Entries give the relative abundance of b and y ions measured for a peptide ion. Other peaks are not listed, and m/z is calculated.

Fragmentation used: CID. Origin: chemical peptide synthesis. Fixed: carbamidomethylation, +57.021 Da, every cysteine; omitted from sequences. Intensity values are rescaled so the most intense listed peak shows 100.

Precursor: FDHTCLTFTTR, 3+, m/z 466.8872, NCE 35
175.119	2	y1+
189.111	1	y3++
251.108	1	b4++
262.645	37	y4++
276.167	16	y2+
313.169	24	y5++
331.124	3	b5++
369.711	6	y6++
377.214	78	y3+
387.666	29	b6++
400.162	1	b3+
438.189	72	b7++
449.726	18	y7++
500.250	3	y8++
501.209	1	b4+
511.724	36	b8++
524.283	100	y4+
562.247	7	b9++
568.779	1	y9++
625.330	33	y5+
626.293	10	y10++
661.240	7	b5+
738.414	2	y6+
774.324	23	b6+
875.372	20	b7+
1022.440	1	b8+

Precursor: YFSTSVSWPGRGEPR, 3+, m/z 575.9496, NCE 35
175.119	1	y1+
201.111	1	y3++
272.172	5	y2+
307.672	1	y5++
311.139	14	b2+
336.183	1	y6++
384.709	3	y7++
398.171	2	b3+
458.236	1	y4+
477.749	5	y8++
499.219	1	b4+
521.265	10	y9++
570.799	3	y10++
586.251	1	b5+
614.315	10	y11++
614.337	10	y5+
634.807	1	b11++
663.317	1	b12++
664.839	10	y12++
671.358	1	y6+
685.319	1	b6+
708.355	100	y13++
727.839	3	b13++
768.411	1	y7+
772.351	1	b7+
776.365	1	b14++
781.889	6	y14++
954.490	1	y8+
958.430	1	b8+

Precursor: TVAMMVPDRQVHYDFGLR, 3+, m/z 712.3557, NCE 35
201.123	1	b2+
272.160	10	b3+
288.203	1	y2+
304.164	1	y5++
345.224	2	y3+
403.201	4	b4+
454.225	7	y7++
492.293	25	y4+
501.249	3	b9++
503.759	2	y8++
534.241	10	b5+
565.278	8	b10++
567.788	1	y9++
607.320	8	y5+
614.812	3	b11++
633.310	13	b6+
645.839	100	y10++
683.342	23	b12++
703.352	98	y11++
730.363	2	b7+
751.879	100	y12++
764.874	3	b13++
770.383	12	y6+
801.413	48	y13++
822.387	19	b14++
845.390	2	b8+
866.933	75	y14++
907.442	13	y7+
932.453	30	y15++
980.974	8	b17++
1001.491	1	b9+
1006.510	2	y8+
1017.506	2	y17++
1129.549	1	b10+
1134.569	1	y9+
1228.618	5	b11+

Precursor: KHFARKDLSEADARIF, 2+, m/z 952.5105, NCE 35
266.161	1	b2+
279.170	1	y2+
413.230	1	b3+
435.271	1	y3+
484.267	1	b4+
498.791	1	b8++
506.309	81	y4+
511.269	1	y9++
542.307	1	b9++
568.783	1	y10++
621.336	2	y5+
632.830	1	y11++
640.368	4	b5+
642.346	1	b11++
692.373	8	y6+
699.860	1	b12++
710.881	1	y12++
735.378	1	b13++
746.399	1	y13++
768.463	9	b6+
813.429	26	b14++
819.934	3	y14++
821.415	2	y7+
869.971	12	b15++
883.490	43	b7+
888.463	7	y15++
908.447	4	y8+
996.574	2	b8+
1021.531	43	y9+
1083.606	1	b9+
1136.558	7	y10+
1212.648	14	b10+
1264.653	7	y11+
1283.686	2	b11+
1398.712	100	b12+
1420.754	1	y12+
1469.750	1	b13+
1491.791	1	y13+
1625.851	1	b14+
1638.860	1	y14+
1738.935	1	b15+

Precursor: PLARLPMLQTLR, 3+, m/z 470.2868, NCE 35
175.119	2	y1+
195.129	1	y3++
211.144	8	b2+
219.645	3	b4++
259.158	1	y4++
276.187	2	b5++
282.181	1	b3+
288.203	2	y2+
315.700	2	y5++
324.713	6	b6++
381.221	1	y6++
389.251	8	y3+
390.233	11	b7++
429.747	3	y7++
438.282	3	b4+
446.775	11	b8++
486.289	1	y8++
510.805	4	b9++
517.309	19	y4+
551.366	3	b5+
561.329	2	b10++
564.340	2	y9++
599.858	100	y10++
630.393	10	y5+
656.400	42	y11++
761.434	1	y6+
779.460	8	b7+
858.487	1	y7+
892.544	2	b8+
971.571	1	y8+
1020.602	1	b9+
1121.650	1	b10+

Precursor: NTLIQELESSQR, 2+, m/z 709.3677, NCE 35
216.098	8	b2+
303.178	8	y2+
329.182	32	b3+
360.188	1	y6++
390.210	31	y3+
442.266	30	b4+
477.242	75	y4+
488.738	1	y8++
545.280	2	y9++
570.325	9	b5+
601.822	13	y10++
606.284	51	y5+
652.346	5	y11++
699.367	17	b6+
719.368	30	y6+
812.451	16	b7+
848.411	42	y7+
941.494	31	b8+
976.469	100	y8+
1028.526	16	b9+
1089.553	50	y9+
1115.558	4	b10+
1202.638	16	y10+
1243.616	5	b11+

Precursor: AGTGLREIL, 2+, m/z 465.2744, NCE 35
132.102	3	y1+
230.114	6	b3+
245.186	8	y2+
278.664	1	b6++
287.135	2	b4+
322.211	1	y5++
343.185	2	b7++
374.229	3	y3+
399.727	100	b8++
401.245	40	y7++
429.756	10	y8++
530.330	18	y4+
556.320	7	b6+
643.414	9	y5+
685.363	17	b7+
700.435	16	y6+
798.447	87	b8+
801.483	3	y7+
858.504	2	y8+

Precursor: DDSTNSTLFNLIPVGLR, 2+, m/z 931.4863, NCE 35
288.203	1	y2+
318.093	1	b3+
345.224	4	y3+
419.141	1	b4+
441.282	1	y8++
444.293	1	y4+
533.184	1	b5+
541.346	100	y5+
620.216	1	b6+
654.430	19	y6+
665.398	1	y12++
721.263	1	b7+
722.420	1	y13++
767.514	6	y7+
772.943	2	y14++
816.459	5	y15++
834.348	4	b8+
873.973	1	y16++
881.557	6	y8+
981.416	2	b9+
1028.625	12	y9+
1095.459	2	b10+
1141.709	3	y10+
1208.543	9	b11+
1242.757	3	y11+
1321.627	43	b12+
1329.789	2	y12+
1418.680	1	b13+
1443.832	1	y13+
1517.748	3	b14+
1544.880	1	y14+
1574.770	1	b15+
1687.854	1	b16+

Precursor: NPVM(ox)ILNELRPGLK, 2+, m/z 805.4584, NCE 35
260.197	1	y2+
311.171	11	b3+
317.218	1	y3+
414.271	100	y4+
458.207	11	b4+
520.317	1	y9++
570.372	41	y5+
571.291	26	b5+
576.859	1	y10++
598.826	10	b10++
650.376	9	y11++
675.864	5	b12++
683.456	35	y6+
684.375	28	b6+
699.911	27	y12++
732.406	13	b13++
748.437	46	y13++
798.418	6	b7+
812.499	12	y7+
926.542	48	y8+
927.460	32	b8+
1039.626	42	y9+
1040.544	34	b9+
1152.710	28	y10+
1196.646	98	b10+
1299.745	27	y11+
1350.720	1	b12+
1398.814	3	y12+
1463.804	5	b13+

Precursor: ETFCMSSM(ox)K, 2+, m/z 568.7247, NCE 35
231.098	5	b2+
294.148	8	y2+
300.130	1	y5++
378.166	3	b3+
380.145	14	y6++
381.180	34	y3+
453.680	46	y7++
468.212	100	y4+
504.203	6	y8++
538.197	10	b4+
599.253	56	y5+
669.237	7	b5+
756.269	3	b6+
759.283	38	y6+
843.301	1	b7+
906.352	20	y7+
990.337	6	b8+
1007.399	1	y8+

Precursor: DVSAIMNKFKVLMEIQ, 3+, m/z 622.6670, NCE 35
215.103	2	b2+
260.160	5	y2+
302.135	1	b3+
373.172	2	b4+
389.203	2	y3+
430.221	1	b8++
486.256	5	b5+
503.755	1	b9++
504.283	1	y8++
520.244	6	y4+
568.331	2	y9++
617.296	1	b6+
617.337	1	b11++
673.879	9	b12++
690.873	2	y11++
731.339	1	b7+
732.396	2	y6+
739.399	13	b13++
747.415	3	y12++
782.933	2	y13++
803.920	55	b14++
826.449	18	y14++
860.462	100	b15++
860.491	100	y7+
1006.503	5	b9+
1007.559	3	y8+
1134.598	1	b10+
1135.654	1	y9+
1233.666	1	b11+
1249.697	1	y10+
1346.750	1	b12+

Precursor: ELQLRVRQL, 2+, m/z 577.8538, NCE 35
243.134	8	b2+
258.169	1	y4++
260.160	3	y2+
336.219	3	y5++
370.227	1	b6++
371.193	6	b3+
392.761	5	y6++
416.262	14	y3+
448.277	48	b7++
456.791	36	y7++
484.277	3	b4+
512.307	93	b8++
513.333	100	y8++
515.330	23	y4+
640.378	6	b5+
671.431	2	y5+
739.446	5	b6+
784.515	2	y6+
895.547	19	b7+
1023.606	2	b8+
1025.658	1	y8+